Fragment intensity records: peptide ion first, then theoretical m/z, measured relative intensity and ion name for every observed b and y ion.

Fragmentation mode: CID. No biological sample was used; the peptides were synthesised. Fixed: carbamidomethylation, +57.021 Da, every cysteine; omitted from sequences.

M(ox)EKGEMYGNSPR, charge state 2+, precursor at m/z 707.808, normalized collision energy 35
mz=272.172, height=79, ion=y2+
mz=277.085, height=58, ion=b2+
mz=359.204, height=95, ion=y3+
mz=405.180, height=65, ion=b3+
mz=412.690, height=11, ion=y7++
mz=462.202, height=24, ion=b4+
mz=471.688, height=35, ion=b8++
mz=473.247, height=58, ion=y4+
mz=505.722, height=10, ion=y9++
mz=530.268, height=408, ion=y5+
mz=569.769, height=888, ion=y10++
mz=572.226, height=300, ion=b10++
mz=591.244, height=104, ion=b5+
mz=620.752, height=31, ion=b11++
mz=634.290, height=110, ion=y11++
mz=693.331, height=408, ion=y6+
mz=722.285, height=56, ion=b6+
mz=824.372, height=427, ion=y7+
mz=885.348, height=63, ion=b7+
mz=942.370, height=12, ion=b8+
mz=953.415, height=121, ion=y8+
mz=1010.436, height=999, ion=y9+
mz=1056.412, height=58, ion=b9+
mz=1138.531, height=140, ion=y10+
mz=1143.445, height=58, ion=b10+
mz=1240.497, height=173, ion=b11+
mz=1267.574, height=73, ion=y11+

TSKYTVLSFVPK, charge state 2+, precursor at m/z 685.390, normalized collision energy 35
mz=244.166, height=462, ion=y2+
mz=317.182, height=115, ion=b3+
mz=343.234, height=83, ion=y3+
mz=397.226, height=1, ion=b7++
mz=480.245, height=354, ion=b4+
mz=490.302, height=110, ion=y4+
mz=514.277, height=7, ion=b9++
mz=527.303, height=6, ion=y9++
mz=577.334, height=371, ion=y5+
mz=581.293, height=91, ion=b5+
mz=591.350, height=975, ion=y10++
mz=612.337, height=24, ion=b11++
mz=634.866, height=164, ion=y11++
mz=680.361, height=24, ion=b6+
mz=690.419, height=85, ion=y6+
mz=789.487, height=276, ion=y7+
mz=793.445, height=228, ion=b7+
mz=880.477, height=70, ion=b8+
mz=890.535, height=945, ion=y8+
mz=1027.546, height=117, ion=b9+
mz=1053.598, height=999, ion=y9+
mz=1126.614, height=855, ion=b10+
mz=1181.693, height=59, ion=y10+
mz=1223.667, height=10, ion=b11+
mz=1268.725, height=4, ion=y11+

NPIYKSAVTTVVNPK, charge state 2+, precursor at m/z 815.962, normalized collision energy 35
mz=244.166, height=96, ion=y2+
mz=325.187, height=222, ion=b3+
mz=358.208, height=159, ion=y3+
mz=387.711, height=15, ion=b7++
mz=429.258, height=53, ion=y8++
mz=437.245, height=33, ion=b8++
mz=457.277, height=150, ion=y4+
mz=488.250, height=253, ion=b4+
mz=508.293, height=29, ion=y10++
mz=538.293, height=73, ion=b10++
mz=556.345, height=130, ion=y5+
mz=572.340, height=165, ion=y11++
mz=616.345, height=109, ion=b5+
mz=637.361, height=13, ion=b12++
mz=653.872, height=133, ion=y12++
mz=657.393, height=175, ion=y6+
mz=694.383, height=202, ion=b13++
mz=703.377, height=207, ion=b6+
mz=710.414, height=327, ion=y13++
mz=758.441, height=887, ion=y7+
mz=774.414, height=292, ion=b7+
mz=857.509, height=242, ion=y8+
mz=873.483, height=106, ion=b8+
mz=928.546, height=393, ion=y9+
mz=974.531, height=82, ion=b9+
mz=1015.578, height=999, ion=y10+
mz=1143.673, height=422, ion=y11+
mz=1174.647, height=49, ion=b11+
mz=1273.715, height=133, ion=b12+
mz=1306.737, height=556, ion=y12+
mz=1387.758, height=252, ion=b13+
mz=1419.821, height=36, ion=y13+
mz=1484.811, height=51, ion=b14+